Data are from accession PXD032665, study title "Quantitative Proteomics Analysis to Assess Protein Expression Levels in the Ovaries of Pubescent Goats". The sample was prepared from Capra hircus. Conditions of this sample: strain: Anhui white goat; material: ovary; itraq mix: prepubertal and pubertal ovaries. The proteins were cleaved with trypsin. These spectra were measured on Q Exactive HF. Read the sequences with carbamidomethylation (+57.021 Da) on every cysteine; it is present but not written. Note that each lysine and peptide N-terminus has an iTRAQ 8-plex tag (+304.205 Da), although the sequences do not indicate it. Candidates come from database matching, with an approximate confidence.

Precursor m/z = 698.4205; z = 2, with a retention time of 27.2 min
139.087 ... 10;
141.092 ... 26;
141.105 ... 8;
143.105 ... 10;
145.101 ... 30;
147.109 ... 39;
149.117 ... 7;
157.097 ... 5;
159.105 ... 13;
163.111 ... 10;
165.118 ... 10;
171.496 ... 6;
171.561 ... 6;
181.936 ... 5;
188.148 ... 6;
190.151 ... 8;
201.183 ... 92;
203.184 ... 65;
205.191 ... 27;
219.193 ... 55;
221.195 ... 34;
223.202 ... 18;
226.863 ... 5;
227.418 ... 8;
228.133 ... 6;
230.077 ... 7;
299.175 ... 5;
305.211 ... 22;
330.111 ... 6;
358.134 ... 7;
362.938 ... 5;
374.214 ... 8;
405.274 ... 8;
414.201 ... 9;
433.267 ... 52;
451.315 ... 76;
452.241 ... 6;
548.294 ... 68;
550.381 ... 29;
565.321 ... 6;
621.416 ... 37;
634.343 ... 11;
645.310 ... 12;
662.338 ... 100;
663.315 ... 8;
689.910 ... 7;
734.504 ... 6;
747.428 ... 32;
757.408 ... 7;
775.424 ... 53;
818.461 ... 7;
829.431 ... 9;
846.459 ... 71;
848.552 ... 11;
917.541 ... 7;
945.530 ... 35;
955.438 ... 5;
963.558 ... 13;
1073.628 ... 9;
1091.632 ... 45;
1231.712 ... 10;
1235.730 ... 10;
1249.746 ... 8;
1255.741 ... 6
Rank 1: QDNIAVK (99%)
PTMs: only the fixed ones
Theoretical neutral mass: 1394.8343 Da
Precursor error: -5.6 ppm
Matched intensity: 51%
Bonds covered: 6 of 6
From protein: AP-3 complex subunit delta-1 (AP3D1, A0A452FXX3)
Location: 49-55
Precursor neutral mass: 1394.826 Da
Matched peaks: 228.13 (int. NI); 230.08 (int. DN); 305.21 (cleaved tag); 405.27 (a1); 433.27 (b1); 451.32 (y1); 548.29 (b2); 550.38 (y2); 621.42 (y3); 634.34 (a3); 645.31 (b3-NH3); 662.34 (b3); 689.91 (prec-NH3^2); 734.50 (y4); 747.43 (a4); 757.41 (b4-H2O); 775.42 (b4); 818.46 (a5); 829.43 (b5-NH3); 846.46 (b5); 848.55 (y5); 945.53 (b6); 963.56 (y6)